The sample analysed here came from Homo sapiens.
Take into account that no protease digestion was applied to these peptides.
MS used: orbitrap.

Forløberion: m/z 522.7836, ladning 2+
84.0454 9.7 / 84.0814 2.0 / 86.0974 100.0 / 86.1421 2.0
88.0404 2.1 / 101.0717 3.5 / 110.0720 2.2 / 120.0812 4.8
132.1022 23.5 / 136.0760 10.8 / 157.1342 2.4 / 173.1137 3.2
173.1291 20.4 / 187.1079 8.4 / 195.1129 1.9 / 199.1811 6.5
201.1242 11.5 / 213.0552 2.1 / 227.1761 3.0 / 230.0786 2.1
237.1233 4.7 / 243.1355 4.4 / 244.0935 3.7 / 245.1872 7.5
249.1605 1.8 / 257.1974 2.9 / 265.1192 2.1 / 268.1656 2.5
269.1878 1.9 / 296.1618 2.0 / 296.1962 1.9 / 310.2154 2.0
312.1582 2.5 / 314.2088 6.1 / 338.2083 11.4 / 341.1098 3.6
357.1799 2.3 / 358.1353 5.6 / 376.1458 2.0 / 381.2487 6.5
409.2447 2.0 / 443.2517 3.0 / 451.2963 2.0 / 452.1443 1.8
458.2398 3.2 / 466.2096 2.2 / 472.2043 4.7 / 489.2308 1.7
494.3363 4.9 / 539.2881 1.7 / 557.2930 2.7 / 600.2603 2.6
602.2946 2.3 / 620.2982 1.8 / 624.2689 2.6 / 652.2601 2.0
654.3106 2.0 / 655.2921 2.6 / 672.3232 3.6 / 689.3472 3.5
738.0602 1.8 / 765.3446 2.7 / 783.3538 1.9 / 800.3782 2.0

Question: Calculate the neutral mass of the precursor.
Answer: The value is 1043.553 Da, the product of (m/z − 1.00728) and 2.

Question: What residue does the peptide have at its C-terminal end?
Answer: Leucine or isoleucine (L/I)

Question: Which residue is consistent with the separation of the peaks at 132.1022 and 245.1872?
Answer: The gap is 113.0850, which matches leucine or isoleucine (L/I), residue mass 113.0841.

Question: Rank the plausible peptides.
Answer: SLLENDQLL
Est. probability: 99%
Other contenders: none in contention

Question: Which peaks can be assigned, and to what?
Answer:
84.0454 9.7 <E-H2O immonium> / 84.0814 2.0 <?> / 86.0974 100.0 <L/I immonium> / 86.1421 2.0 <?>
88.0404 2.1 <D immonium> / 101.0717 3.5 <Q immonium> / 110.0720 2.2 <?> / 120.0812 4.8 <?>
132.1022 23.5 <y1> / 136.0760 10.8 <?> / 157.1342 2.4 <?> / 173.1137 3.2 <?>
173.1291 20.4 <a2> / 187.1079 8.4 <?> / 195.1129 1.9 <?> / 199.1811 6.5 <?>
201.1242 11.5 <b2> / 213.0552 2.1 <?> / 227.1761 3.0 <y2-H2O> / 230.0786 2.1 <int(ND)>
237.1233 4.7 <?> / 243.1355 4.4 <int(LE)> / 244.0935 3.7 <int(EN)> / 245.1872 7.5 <y2>
249.1605 1.8 <?> / 257.1974 2.9 <?> / 265.1192 2.1 <?> / 268.1656 2.5 <?>
269.1878 1.9 <?> / 296.1618 2.0 <?> / 296.1962 1.9 <b3-H2O> / 310.2154 2.0 <?>
312.1582 2.5 <?> / 314.2088 6.1 <b3> / 338.2083 11.4 <?> / 341.1098 3.6 <?>
357.1799 2.3 <int(LEN)> / 358.1353 5.6 <int(NDQ)> / 376.1458 2.0 <?> / 381.2487 6.5 <?>
409.2447 2.0 <?> / 443.2517 3.0 <b4> / 451.2963 2.0 <?> / 452.1443 1.8 <?>
458.2398 3.2 <?> / 466.2096 2.2 <?> / 472.2043 4.7 <int(LEND)> / 489.2308 1.7 <?>
494.3363 4.9 <?> / 539.2881 1.7 <b5-H2O> / 557.2930 2.7 <b5> / 600.2603 2.6 <?>
602.2946 2.3 <?> / 620.2982 1.8 <?> / 624.2689 2.6 <?> / 652.2601 2.0 <?>
654.3106 2.0 <b6-H2O> / 655.2921 2.6 <b6-NH3> / 672.3232 3.6 <b6> / 689.3472 3.5 <?>
738.0602 1.8 <?> / 765.3446 2.7 <?> / 783.3538 1.9 <b7-NH3> / 800.3782 2.0 <b7>

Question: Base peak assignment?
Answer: m/z 86.0974 is labelled L/I immonium, which refers to the immonium ion of leucine or isoleucine.

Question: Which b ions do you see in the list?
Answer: b2, b3, b4, b5, b6 and b7.

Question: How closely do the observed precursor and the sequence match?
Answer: The m/z calculates to 522.7822, so the error is +2.6 ppm.

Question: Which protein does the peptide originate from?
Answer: Tuftelin-interacting protein 11 (TFIP11, Q9UBB9), residues 457 to 465.